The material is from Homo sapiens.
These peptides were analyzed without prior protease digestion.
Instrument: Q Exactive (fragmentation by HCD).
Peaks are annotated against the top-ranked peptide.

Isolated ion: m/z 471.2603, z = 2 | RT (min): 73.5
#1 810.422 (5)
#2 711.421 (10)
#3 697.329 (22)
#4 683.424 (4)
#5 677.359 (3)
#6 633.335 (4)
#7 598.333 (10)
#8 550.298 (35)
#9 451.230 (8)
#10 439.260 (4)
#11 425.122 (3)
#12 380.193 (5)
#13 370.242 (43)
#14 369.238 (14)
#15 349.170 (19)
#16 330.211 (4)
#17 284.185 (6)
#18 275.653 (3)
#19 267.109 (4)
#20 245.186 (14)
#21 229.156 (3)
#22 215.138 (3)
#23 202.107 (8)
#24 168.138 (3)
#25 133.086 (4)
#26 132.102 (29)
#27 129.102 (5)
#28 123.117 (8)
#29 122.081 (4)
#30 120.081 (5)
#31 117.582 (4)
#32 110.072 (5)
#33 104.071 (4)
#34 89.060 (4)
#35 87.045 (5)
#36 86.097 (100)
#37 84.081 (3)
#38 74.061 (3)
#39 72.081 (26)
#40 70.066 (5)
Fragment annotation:
* 132.10 = y1 +L
* 245.19 = y2 +L
* 267.11 = b2 +HE
* 380.19 = b3 +I
* 451.23 = b4 +A
* 550.30 = b5 +V
* 275.65 = b5 2+
* 697.33 = b6 +M(+15.99)
* 349.17 = b6 2+
* 810.42 = b7 +L
* 633.34 = b6-CH4SO
* 439.26 = precursor-CH4SO 2+
* 72.08 = imm V
* 86.10 = imm L/I
* 110.07 = imm H
What it could be:
* HEIAVM(+15.99)LL (0.99)
Explained intensity: 63%; Bonds covered: 6 of 7; Protein match: 26S proteasome non-ATPase regulatory subunit 10 (PSMD10, O75832); Taxon: Homo sapiens; Measured neutral mass: 940.506 Da